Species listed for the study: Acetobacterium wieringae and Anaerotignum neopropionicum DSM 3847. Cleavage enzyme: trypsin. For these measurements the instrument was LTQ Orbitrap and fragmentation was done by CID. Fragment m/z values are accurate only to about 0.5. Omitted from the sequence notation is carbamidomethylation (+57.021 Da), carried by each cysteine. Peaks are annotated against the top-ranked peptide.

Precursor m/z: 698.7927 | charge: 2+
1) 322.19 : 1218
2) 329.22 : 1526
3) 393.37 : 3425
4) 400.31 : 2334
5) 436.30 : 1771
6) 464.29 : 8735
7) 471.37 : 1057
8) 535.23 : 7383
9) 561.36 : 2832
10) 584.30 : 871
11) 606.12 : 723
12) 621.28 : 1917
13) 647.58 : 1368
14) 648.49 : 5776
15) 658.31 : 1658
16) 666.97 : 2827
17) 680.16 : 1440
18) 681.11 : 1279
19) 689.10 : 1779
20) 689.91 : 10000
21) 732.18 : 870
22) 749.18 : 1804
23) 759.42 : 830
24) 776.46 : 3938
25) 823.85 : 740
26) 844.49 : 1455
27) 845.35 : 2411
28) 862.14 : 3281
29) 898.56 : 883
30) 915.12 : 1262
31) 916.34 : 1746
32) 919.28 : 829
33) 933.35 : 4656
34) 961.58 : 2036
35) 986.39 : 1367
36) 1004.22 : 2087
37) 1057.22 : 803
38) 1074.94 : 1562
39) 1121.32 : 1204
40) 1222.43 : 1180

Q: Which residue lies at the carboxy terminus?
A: R (arginine).

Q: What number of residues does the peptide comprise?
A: It has 12 residues.

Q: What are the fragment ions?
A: 322.19 y_2; 393.37 y_3; 464.29 y_4; 535.23 y_5; 648.49 y_6; 776.46 y_7; 961.58 y_9; 561.36 y_10++; 436.30 b_3; 621.28 b_5; 749.18 b_6; 862.14 b_7; 933.35 b_8; 1222.43 b_11; 759.42 y_7-NH3; 732.18 b_6-NH3; 844.49 b_7-H2O; 845.35 b_7-NH3; 916.34 b_8-NH3; 986.39 b_9-H2O; 689.91 p-H2O++

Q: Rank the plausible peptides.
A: CDCGQQLAAAM[+15.9949]R
Conf.: very strong, 99%

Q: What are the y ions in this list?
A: y2, y3, y4, y5, y6, y7, y9 and y10.

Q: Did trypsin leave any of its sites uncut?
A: The peptide contains none.

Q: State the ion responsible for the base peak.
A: m/z 689.91 represents p-H2O++, namely the whole peptide after loss of water.

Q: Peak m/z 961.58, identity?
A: m/z 961.58, ion y_9, the last 9 residues (GQQLAAAMR), charge 1+.